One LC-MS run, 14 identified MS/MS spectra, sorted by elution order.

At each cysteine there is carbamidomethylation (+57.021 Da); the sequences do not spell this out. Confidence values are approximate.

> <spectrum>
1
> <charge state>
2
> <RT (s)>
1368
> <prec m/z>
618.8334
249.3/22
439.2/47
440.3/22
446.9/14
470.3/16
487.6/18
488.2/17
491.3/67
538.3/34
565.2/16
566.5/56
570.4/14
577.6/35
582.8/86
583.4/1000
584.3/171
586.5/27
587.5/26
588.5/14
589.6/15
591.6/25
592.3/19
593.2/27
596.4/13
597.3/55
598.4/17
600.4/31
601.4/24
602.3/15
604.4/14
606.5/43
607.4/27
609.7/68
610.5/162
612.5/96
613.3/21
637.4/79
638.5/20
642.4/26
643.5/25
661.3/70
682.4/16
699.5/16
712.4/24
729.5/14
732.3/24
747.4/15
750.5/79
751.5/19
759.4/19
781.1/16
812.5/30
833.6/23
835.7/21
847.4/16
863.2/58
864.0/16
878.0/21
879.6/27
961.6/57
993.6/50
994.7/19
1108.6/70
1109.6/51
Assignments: 439.2 [y3 +YTR]; 538.3 [y4 +V]; 637.4 [y5 +V]; 750.5 [y6 +I]; 879.6 [y7 +E]; 993.6 [y8 +N]; 1108.6 [y9 +D]; 600.4 [b5]; 699.5 [b6 +V]; 961.6 [b8 +VY]; 583.4 [b5-NH3]; 584.3 [b5-NH3 isotope]; 638.5 [y5 isotope]; 751.5 [y6 isotope]; 994.7 [y8 isotope]; 1109.6 [y9 isotope]
Rank 1: KDNEIVVYTR, firm, 99%
Elemental formula: C54H89N15O18; Explained intensity: 54%

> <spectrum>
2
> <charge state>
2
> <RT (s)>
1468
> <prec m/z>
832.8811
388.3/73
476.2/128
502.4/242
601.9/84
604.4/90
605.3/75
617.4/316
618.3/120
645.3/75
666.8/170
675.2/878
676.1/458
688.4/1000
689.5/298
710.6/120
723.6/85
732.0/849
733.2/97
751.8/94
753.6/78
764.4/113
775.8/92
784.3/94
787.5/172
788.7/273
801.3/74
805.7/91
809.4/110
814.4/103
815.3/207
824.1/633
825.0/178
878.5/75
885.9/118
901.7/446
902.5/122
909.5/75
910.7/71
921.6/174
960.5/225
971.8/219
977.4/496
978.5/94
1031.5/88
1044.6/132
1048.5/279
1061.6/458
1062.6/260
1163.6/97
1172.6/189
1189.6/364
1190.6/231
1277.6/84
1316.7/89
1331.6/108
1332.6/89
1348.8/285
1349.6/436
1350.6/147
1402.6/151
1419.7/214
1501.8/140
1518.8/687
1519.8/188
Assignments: 388.3 [y4]; 502.4 [y5 +N]; 617.4 [y6 +D]; 688.4 [y7 +A]; 787.5 [y8 +V]; 901.7 [y9 +N]; 1061.6 [y10 +C]; 1189.6 [y11 +Q]; 1349.6 [y12 +C]; 675.2 [y12 2+]; 732.0 [y13 2+ +I]; 476.2 [b4]; 604.4 [b5 +Q]; 764.4 [b6 +C]; 878.5 [b7 +N]; 977.4 [b8 +V]; 1048.5 [b9 +A]; 1163.6 [b10 +D]; 1277.6 [b11 +N]; 1348.8 [b12 +A]; 1419.7 [b13 +A]; 1518.8 [b14 +V]; 1044.6 [y10-NH3]; 1172.6 [y11-NH3]; 960.5 [b8-NH3]; 1031.5 [b9-NH3]; 1331.6 [b12-NH3]; 1402.6 [b13-NH3]; 1501.8 [b14-NH3]; 824.1 [parent-H2O 2+]; 618.3 [y6 isotope]; 689.5 [y7 isotope]; 902.5 [y9 isotope]; 978.5 [b8 isotope]; 1062.6 [y10 isotope]; 1190.6 [y11 isotope]; 1350.6 [y12 isotope]; 1519.8 [b14 isotope]
Rank 1: AMICQCNVADNAAVK, firm, 99%
Elemental formula: C66H113N21O23S3; Explained intensity: 76%

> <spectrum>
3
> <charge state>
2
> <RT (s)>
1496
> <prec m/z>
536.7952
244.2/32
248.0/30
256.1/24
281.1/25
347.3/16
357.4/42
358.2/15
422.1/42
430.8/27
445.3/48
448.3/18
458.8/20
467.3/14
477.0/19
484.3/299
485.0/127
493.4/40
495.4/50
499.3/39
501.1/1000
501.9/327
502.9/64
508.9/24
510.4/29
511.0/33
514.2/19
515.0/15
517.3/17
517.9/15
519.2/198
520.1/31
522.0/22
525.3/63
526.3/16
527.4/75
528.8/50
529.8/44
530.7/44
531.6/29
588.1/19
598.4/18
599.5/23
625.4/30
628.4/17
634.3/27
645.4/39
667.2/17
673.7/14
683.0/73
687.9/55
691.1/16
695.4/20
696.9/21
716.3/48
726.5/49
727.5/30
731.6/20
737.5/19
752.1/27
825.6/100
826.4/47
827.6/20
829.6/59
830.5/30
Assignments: 244.2 [y2 +PK]; 357.4 [y3 +L]; 499.3 [y5 +AA]; 726.5 [y7 +QV]; 825.6 [y8 +V]; 248.0 [b2 +SC]; 645.4 [b6]; 716.3 [b7 +A]; 829.6 [b8 +L]; 830.5 [b8 isotope]
Rank 1: SCVQVAALPK, firm, 99%
Elemental formula: C46H81N13O14S; Explained intensity: 12%

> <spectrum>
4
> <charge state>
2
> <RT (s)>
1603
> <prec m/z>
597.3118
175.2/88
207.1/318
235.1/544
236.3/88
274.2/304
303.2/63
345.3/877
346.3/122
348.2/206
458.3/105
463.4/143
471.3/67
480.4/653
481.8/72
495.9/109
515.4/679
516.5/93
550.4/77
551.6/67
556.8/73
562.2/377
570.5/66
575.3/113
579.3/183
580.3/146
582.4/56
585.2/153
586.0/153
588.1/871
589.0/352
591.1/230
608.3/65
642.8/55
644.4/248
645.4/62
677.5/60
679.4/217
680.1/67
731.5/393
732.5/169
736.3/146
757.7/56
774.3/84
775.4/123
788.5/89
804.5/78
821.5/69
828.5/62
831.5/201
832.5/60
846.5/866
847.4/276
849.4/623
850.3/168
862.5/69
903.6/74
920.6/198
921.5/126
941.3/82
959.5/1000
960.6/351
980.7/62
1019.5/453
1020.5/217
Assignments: 175.2 [y1 +R]; 274.2 [y2 +V]; 345.3 [y3 +A]; 458.3 [y4 +I]; 515.4 [y5 +G]; 644.4 [y6 +E]; 731.5 [y7 +S]; 846.5 [y8 +D]; 959.5 [y9 +L]; 480.4 [y9 2+]; 562.2 [y10 2+ +Y]; 235.1 [b2 +AY]; 348.2 [b3 +L]; 463.4 [b4 +D]; 550.4 [b5 +S]; 679.4 [b6 +E]; 736.3 [b7 +G]; 849.4 [b8 +I]; 920.6 [b9 +A]; 1019.5 [b10 +V]; 828.5 [y8-H2O]; 471.3 [y9-H2O 2+]; 207.1 [a2]; 588.1 [parent-H2O 2+]; 516.5 [y5 isotope]; 645.4 [y6 isotope]; 732.5 [y7 isotope]; 847.4 [y8 isotope]; 850.3 [b8 isotope]; 921.5 [b9 isotope]; 960.6 [y9 isotope]; 1020.5 [b10 isotope]
Rank 1: AYLDSEGIAVR, firm, 99%
Elemental formula: C52H84N14O18; Explained intensity: 77%

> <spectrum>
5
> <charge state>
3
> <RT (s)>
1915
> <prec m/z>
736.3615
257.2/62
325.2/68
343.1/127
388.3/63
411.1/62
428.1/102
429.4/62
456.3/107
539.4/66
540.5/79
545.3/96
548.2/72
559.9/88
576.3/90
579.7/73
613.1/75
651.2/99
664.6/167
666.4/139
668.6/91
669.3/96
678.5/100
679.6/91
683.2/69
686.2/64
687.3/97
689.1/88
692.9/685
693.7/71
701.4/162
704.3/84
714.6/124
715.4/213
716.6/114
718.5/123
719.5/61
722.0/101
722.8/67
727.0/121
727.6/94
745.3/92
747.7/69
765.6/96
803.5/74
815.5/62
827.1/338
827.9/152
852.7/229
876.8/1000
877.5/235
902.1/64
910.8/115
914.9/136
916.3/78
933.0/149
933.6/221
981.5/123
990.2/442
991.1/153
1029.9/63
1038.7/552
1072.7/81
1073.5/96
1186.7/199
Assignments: 388.3 [y4]; 666.4 [y6 +YD]; 765.6 [y7 +V]; 559.9 [y10 2+ +HES]; 689.1 [y12 2+ +EE]; 745.3 [y13 2+ +L]; 827.1 [y14 2+ +Y]; 876.8 [y15 2+ +V]; 933.0 [y16 2+ +I]; 990.2 [y17 2+ +N]; 1038.7 [y18 2+ +P]; 692.9 [y18 3+]; 343.1 [b3 +MPN]; 456.3 [b4 +I]; 718.5 [b6 +VY]; 545.3 [b9 2+ +LEE]; 678.5 [b11 2+ +HE]; 722.0 [b12 2+ +S]; 910.8 [b15 2+ +VYD]; 325.2 [b3-H2O]; 701.4 [b6-NH3]; 981.5 [y9 or b17 2+]; 719.5 [b6 isotope]
Rank 1: MPNIVYLEEHESVYDAAVK, firm, 99%
Elemental formula: C99H151N23O32S; Explained intensity: 53%

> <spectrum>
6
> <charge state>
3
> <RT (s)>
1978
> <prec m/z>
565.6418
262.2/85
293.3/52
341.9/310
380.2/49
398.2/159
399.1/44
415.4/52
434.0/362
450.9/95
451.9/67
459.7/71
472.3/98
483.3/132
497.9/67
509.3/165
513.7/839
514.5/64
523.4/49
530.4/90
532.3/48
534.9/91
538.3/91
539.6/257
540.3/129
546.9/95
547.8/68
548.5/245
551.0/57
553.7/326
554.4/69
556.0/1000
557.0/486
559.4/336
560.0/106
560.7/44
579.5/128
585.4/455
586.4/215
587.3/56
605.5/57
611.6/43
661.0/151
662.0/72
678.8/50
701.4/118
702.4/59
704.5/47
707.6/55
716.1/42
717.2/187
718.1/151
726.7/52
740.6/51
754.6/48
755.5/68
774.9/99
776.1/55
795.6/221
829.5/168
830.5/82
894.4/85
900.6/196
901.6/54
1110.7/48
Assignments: 262.2 [y2 +DK]; 538.3 [y4 +YL]; 701.4 [y5 +Y]; 829.5 [y6 +Q]; 415.4 [y6 2+]; 900.6 [y7 +A]; 450.9 [y7 2+]; 1110.7 [y9 +PI]; 556.0 [y9 2+]; 726.7 [y12 2+ +DIL]; 472.3 [b4]; 585.4 [b5 +L]; 293.3 [b5 2+]; 341.9 [b6 2+ +P]; 795.6 [b7 +I]; 398.2 [b7 2+]; 434.0 [b8 2+ +A]; 497.9 [b9 2+ +Q]; 579.5 [b10 2+ +Y]; 661.0 [b11 2+ +Y]; 774.9 [b13 2+ +LD]; 546.9 [y9-H2O 2+]; 560.0 [parent-H2O 3+]; 586.4 [b5 isotope]; 702.4 [y5 isotope]; 830.5 [y6 isotope]; 901.6 [y7 isotope]
Rank 1: RSDILPIAQYYLDK, firm, 99%
Elemental formula: C78H123N19O23; Explained intensity: 49%

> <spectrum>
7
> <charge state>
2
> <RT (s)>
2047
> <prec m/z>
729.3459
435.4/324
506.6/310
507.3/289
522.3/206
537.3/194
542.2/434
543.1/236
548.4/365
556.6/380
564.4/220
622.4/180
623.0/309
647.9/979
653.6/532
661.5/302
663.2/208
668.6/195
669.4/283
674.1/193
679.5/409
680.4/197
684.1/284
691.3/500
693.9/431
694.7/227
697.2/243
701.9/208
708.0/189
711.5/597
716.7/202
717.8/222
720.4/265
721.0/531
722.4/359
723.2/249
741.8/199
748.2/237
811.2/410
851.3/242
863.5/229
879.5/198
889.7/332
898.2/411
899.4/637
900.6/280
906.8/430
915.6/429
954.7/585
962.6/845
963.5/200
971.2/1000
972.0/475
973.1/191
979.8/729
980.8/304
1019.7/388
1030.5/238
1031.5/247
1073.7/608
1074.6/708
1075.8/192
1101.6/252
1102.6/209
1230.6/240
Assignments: 522.3 [y4]; 669.4 [y5 +F]; 899.4 [y7 +TE]; 1030.5 [y8 +M]; 1101.6 [y9 +A]; 1230.6 [y10 +E]; 1031.5 [b9-H2O]; 720.4 [parent-H2O 2+]; 900.6 [y7 isotope]; 1102.6 [y9 isotope]
Rank 1: LNEAMTEFIMMK, good, 90%
Elemental formula: C63H104N14O19S3; Explained intensity: 13%

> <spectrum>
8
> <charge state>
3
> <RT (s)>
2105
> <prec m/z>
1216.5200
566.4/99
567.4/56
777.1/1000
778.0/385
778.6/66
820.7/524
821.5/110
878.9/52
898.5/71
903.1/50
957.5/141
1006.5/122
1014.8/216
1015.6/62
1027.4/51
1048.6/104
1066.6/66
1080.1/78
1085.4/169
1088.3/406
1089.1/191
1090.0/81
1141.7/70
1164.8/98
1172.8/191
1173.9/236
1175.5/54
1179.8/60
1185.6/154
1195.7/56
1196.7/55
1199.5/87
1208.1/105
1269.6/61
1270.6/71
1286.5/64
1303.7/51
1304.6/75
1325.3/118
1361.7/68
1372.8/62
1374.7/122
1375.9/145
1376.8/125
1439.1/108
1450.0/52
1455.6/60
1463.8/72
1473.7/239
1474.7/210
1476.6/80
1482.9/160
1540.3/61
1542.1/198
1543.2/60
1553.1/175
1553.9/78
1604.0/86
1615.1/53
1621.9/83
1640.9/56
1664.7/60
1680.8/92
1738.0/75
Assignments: 566.4 [y4]; 898.5 [y7 +FNA]; 1141.7 [y9 +DQ]; 1269.6 [y10 +Q]; 777.1 [y13 2+ +PGE]; 820.7 [y14 2+ +S]; 1014.8 [y17 2+ +DCL]; 1088.3 [y18 2+ +F]; 1172.8 [y20 2+ +GI]; 1439.1 [y25 2+]; 1303.7 [b12]; 1473.7 [b14 +GI]; 1048.6 [b19 2+]; 1375.9 [b25 2+]; 1542.1 [b28 2+ +FNA]; 1621.9 [y14-H2O]; 1286.5 [b12-NH3]; 1474.7 [b14 isotope]
Rank 1: QAQDQNSETDDAGIFDCLSPGEQDQFNAYLDR, good, 90%
Elemental formula: C151H223N43O61S; Explained intensity: 46%

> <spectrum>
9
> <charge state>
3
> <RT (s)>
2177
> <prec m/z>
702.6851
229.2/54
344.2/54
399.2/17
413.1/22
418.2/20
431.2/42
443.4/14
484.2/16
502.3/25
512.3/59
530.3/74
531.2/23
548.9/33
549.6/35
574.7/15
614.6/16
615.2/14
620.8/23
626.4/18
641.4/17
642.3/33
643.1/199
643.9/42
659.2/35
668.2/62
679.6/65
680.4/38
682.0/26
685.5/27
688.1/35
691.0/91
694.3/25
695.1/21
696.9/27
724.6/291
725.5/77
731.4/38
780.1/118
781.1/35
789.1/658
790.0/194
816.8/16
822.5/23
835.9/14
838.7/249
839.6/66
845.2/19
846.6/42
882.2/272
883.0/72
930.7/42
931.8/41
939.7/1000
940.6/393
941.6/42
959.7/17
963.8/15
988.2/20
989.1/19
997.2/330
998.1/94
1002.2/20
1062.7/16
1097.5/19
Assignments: 846.6 [y8]; 959.7 [y9 +I]; 548.9 [y10 2+ +H]; 643.1 [y12 2+ +GM]; 724.6 [y13 2+ +Y]; 789.1 [y14 2+ +E]; 838.7 [y15 2+ +V]; 882.2 [y16 2+ +S]; 939.7 [y17 2+ +D]; 997.2 [y18 2+ +D]; 229.2 [b2 +LD]; 344.2 [b3 +D]; 431.2 [b4 +S]; 530.3 [b5 +V]; 822.5 [b7 +EY]; 413.1 [b4-H2O]; 512.3 [b5-H2O]; 780.1 [y14-H2O 2+ or b14-NH3 2+]; 531.2 [b5 isotope]
Rank 1: LDDSVEYGMHIDSILASLK, firm, 99%
Elemental formula: C92H148N22O32S; Explained intensity: 64%

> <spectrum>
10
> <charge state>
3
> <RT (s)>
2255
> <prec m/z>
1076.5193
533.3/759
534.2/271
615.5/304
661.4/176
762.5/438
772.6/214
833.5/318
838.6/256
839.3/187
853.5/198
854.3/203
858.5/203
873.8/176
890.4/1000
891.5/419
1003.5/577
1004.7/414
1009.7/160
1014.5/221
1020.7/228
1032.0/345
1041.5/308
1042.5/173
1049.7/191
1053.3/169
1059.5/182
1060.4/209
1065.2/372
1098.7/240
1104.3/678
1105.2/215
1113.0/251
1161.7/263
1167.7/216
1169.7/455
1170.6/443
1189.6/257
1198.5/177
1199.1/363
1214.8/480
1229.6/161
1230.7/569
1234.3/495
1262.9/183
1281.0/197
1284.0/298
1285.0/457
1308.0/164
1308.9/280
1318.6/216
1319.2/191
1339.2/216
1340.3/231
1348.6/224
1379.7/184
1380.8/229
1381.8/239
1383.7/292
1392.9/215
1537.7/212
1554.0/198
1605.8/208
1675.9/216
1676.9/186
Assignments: 533.3 [y5]; 661.4 [y6 +Q]; 762.5 [y7 +T]; 833.5 [y8 +A]; 890.4 [y9 +G]; 1003.5 [y10 +I]; 1014.5 [b9]; 1675.9 [b16]; 838.6 [b16 2+]; 1113.0 [b21 2+]; 1169.7 [b22 2+ +I]; 1198.5 [b23 2+ +G]; 1284.0 [b25 2+ +AT]; 1605.8 [y16-H2O]; 1098.7 [y22-H2O 2+]; 1104.3 [b21-H2O 2+]; 1339.2 [b26-H2O 2+]; 534.2 [y5 isotope]; 891.5 [y9 isotope]; 1676.9 [b16 isotope]
Rank 1: MAEIELNNVEAYGGLAAVDTYIGATQPSSDK, good, 90%
Elemental formula: C139H219N35O51S; Explained intensity: 39%

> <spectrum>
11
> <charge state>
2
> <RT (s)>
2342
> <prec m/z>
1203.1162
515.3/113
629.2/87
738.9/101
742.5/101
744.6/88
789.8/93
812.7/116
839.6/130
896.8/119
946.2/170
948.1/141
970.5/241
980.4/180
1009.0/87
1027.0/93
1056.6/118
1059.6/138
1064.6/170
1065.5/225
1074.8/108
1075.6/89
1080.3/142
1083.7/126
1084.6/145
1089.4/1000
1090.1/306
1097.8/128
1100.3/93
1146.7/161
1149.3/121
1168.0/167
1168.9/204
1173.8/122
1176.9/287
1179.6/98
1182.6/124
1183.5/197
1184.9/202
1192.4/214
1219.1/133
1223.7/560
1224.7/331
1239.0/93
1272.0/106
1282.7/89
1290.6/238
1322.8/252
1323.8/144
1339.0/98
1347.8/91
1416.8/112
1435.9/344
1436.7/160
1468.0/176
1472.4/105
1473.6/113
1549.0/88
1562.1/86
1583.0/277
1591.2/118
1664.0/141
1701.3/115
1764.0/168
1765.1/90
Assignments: 744.6 [y7]; 1223.7 [y11]; 1322.8 [y12 +V]; 1435.9 [y13 +L]; 1549.0 [y14 +I]; 1664.0 [y15 +D]; 1089.4 [y20 2+]; 742.5 [b7]; 970.5 [b9 +DI]; 1083.7 [b10 +L]; 1182.6 [b11 +V]; 1065.5 [b10-H2O]; 1224.7 [y11 isotope]; 1323.8 [y12 isotope]
Rank 1: DIPTTDVDILVCDGFTGNIVLK, good, 90%
Elemental formula: C106H173N25O36S; Explained intensity: 35%

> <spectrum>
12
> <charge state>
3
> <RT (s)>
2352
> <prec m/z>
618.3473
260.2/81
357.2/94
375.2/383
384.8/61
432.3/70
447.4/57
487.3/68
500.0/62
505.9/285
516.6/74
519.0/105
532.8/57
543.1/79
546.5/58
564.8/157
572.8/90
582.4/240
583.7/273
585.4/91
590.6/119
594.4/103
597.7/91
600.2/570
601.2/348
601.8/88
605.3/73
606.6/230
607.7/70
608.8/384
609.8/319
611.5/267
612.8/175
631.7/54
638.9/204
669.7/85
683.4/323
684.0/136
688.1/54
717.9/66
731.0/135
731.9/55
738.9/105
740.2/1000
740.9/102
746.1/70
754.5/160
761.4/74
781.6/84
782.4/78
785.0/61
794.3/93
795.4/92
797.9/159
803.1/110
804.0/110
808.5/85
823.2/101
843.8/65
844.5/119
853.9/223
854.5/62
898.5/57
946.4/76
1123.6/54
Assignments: 260.2 [y2 +IK]; 375.2 [y3 +D]; 384.8 [b7 2+]; 505.9 [b9 2+ +EI]; 1123.6 [b10 +L]; 683.4 [b12 2+ +EI]; 740.2 [b13 2+ +L]; 853.9 [b15 2+ +DI]; 357.2 [y3-H2O]; 731.0 [b13-H2O 2+]
Rank 1: NKLDPEAEILEILDIK, firm, 98%
Elemental formula: C83H141N19O28; Explained intensity: 28%

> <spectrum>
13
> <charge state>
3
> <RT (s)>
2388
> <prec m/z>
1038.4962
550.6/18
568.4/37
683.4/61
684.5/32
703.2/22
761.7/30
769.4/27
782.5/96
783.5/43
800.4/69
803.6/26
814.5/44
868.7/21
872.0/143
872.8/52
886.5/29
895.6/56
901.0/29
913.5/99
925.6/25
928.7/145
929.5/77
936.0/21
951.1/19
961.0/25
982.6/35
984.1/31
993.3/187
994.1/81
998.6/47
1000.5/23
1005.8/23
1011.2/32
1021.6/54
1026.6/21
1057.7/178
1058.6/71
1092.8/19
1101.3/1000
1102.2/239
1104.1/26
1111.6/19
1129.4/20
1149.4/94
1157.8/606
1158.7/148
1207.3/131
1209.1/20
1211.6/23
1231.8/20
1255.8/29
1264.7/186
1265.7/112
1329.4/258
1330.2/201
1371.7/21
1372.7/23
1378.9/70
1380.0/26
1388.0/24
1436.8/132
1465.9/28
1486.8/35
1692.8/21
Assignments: 814.5 [y15 2+]; 872.0 [y16 2+ +D]; 928.7 [y17 2+ +I]; 993.3 [y18 2+ +E]; 1057.7 [y19 2+ +E]; 1101.3 [y20 2+ +S]; 1157.8 [y21 2+ +I]; 1207.3 [y22 2+ +V]; 1264.7 [y23 2+ +D]; 1329.4 [y24 2+ +E]; 1378.9 [y25 2+ +V]; 913.5 [b8]; 1000.5 [b9 +S]; 1371.7 [b12 +EEI]; 1486.8 [b13 +D]; 568.4 [b5-H2O]; 683.4 [b6-H2O]; 782.5 [b7-H2O]; 982.6 [b9-H2O]; 684.5 [b6-H2O isotope]; 783.5 [b7-H2O isotope]
Rank 1: ELDVEDVISEEIDLNTEAAVNISEHSSR, good, 90%
Elemental formula: C129H209N35O54; Explained intensity: 62%

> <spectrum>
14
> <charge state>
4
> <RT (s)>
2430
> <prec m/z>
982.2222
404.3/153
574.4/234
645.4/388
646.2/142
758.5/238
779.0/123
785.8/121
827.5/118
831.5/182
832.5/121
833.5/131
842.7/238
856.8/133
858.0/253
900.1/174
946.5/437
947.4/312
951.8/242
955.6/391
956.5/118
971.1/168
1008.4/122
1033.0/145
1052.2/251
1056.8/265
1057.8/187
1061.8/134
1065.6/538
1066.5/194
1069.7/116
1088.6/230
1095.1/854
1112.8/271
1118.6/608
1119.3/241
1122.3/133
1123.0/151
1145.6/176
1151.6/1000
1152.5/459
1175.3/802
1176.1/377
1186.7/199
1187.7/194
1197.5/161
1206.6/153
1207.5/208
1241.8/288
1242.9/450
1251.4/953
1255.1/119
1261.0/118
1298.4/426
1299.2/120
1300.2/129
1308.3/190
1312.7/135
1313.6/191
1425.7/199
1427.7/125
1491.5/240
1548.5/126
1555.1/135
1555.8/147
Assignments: 404.3 [y4]; 574.4 [y6 +VA]; 645.4 [y7 +A]; 831.5 [y9 +GE]; 946.5 [y10 +D]; 758.5 [y15 2+]; 1008.4 [y19 2+]; 1065.6 [y20 2+ +N]; 1122.3 [y21 2+ +L]; 1251.4 [y23 2+ +EE]; 955.6 [b8]; 1069.7 [b9 +N]; 1197.5 [b10 +Q]; 1312.7 [b11 +D]; 1425.7 [b12 +I]; 1241.8 [b21 2+]; 1298.4 [b22 2+ +L]; 1548.5 [b26 2+]; 1313.6 [y13-H2O]; 1427.7 [y14-NH3]; 1186.7 [y22 2+ or y12-NH3]; 646.2 [y7 isotope]; 832.5 [y9 isotope]; 947.4 [y10 isotope]; 956.5 [b8 isotope]
Rank 1: IQEIQDEVNQDIEELNEELEALQKEDGEAVADAAK, good, 90%
Elemental formula: C164H265N43O68; Explained intensity: 39%

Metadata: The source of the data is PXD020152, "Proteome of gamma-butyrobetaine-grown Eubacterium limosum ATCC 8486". Source species: Eubacterium limosum. Conditions of this sample: strain: ATCC 8486; genome: CP019962.1; material: cells; treatment: gamma-butyrobetaine as growth substrate; dose: 50 mM; medium: defined anaerobic low salt medium. Protease for the digest: trypsin. The experiment used Orbitrap Fusion as its mass spectrometer. Fragment tolerance: 0.5 m/z.